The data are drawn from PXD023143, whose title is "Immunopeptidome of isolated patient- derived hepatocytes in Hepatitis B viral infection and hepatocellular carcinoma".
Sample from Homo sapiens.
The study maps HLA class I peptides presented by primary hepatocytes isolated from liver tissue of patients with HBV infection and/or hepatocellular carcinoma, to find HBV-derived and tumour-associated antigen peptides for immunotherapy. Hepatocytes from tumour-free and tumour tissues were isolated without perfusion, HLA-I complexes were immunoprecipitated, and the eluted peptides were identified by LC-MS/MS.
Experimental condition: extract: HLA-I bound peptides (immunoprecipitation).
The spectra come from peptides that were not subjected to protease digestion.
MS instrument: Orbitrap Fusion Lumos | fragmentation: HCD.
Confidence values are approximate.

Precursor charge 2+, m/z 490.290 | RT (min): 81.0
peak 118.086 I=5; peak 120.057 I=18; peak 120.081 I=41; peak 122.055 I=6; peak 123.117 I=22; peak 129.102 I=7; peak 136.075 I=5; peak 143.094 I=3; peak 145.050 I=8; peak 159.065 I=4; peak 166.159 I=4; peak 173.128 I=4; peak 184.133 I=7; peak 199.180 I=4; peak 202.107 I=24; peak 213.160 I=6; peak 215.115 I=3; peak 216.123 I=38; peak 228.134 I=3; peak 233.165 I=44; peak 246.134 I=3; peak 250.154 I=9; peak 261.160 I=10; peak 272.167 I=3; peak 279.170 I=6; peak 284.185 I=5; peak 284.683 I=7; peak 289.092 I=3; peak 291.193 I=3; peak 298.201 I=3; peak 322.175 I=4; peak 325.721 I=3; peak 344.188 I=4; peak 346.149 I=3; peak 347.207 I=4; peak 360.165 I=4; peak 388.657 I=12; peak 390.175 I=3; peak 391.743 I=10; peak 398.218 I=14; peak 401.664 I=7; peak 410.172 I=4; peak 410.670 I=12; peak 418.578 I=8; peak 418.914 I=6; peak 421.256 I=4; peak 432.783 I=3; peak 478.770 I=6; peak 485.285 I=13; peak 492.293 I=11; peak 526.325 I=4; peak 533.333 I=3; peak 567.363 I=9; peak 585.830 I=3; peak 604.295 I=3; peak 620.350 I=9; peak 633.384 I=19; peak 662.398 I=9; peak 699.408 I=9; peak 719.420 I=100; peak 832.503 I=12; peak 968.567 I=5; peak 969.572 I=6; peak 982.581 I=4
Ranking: {"FLGGLAFRV": "very strong, 99%"}
Elemental formula: C48H74N12O10
Share of listed intensity explained: 38%
Protein: Phenylalanine-4-hydroxylase (PAH, P00439)
Residues: 254-262
Order not fixed by the main ion series: G4-L5, F7-R8
Explained peaks:
mz,ion
118.086,y1
120.081,imm(F)
228.134,internal-LGG
233.165,a2
261.160,b2
421.256,y3
492.293,y4
662.398,y6
719.420,y7
832.503,y8